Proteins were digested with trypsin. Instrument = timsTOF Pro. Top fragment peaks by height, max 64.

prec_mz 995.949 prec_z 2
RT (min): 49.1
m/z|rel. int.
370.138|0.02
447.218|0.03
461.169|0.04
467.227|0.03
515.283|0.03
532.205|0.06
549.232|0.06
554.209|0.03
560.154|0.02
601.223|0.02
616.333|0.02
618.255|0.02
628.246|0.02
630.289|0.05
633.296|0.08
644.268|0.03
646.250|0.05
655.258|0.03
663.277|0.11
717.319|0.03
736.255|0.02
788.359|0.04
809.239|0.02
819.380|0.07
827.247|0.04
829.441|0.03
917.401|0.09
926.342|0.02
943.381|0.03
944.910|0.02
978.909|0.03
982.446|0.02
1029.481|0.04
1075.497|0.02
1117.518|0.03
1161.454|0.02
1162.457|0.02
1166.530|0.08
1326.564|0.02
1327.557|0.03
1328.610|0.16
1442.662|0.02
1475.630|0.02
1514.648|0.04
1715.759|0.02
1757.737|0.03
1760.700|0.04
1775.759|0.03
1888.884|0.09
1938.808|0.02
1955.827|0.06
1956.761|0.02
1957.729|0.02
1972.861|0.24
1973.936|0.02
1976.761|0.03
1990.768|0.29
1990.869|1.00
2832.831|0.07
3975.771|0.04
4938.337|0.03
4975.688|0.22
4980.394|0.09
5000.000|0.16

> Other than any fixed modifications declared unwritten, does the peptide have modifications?
None.

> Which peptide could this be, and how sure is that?
QFSDANPNSIEASYYER
Est. probability: 99%
Not ruled out: none found

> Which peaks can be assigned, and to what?
| m/z | ion |
|---|---|
| 467.23 | y3 |
| 630.29 | y4 |
| 717.32 | y5 |
| 788.36 | y6 |
| 917.40 | y7 |
| 1117.52 | y9 |
| 1328.61 | y11 |
| 1442.66 | y12 |
| 1715.76 | y15 |
| 549.23 | b5 |
| 663.28 | b6 |
| 461.17 | b4-NH3 |
| 532.21 | b5-NH3 |
| 646.25 | b6-NH3 |
| 943.38 | b9-H2O |
| 1990.87 | precursor |

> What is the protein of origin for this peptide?
VWFA domain-containing protein (EDS130_LOCUS6349, A0A813V3T2, Adineta ricciae), residues 948 to 964; the same sequence is also encoded elsewhere (other genes: 2).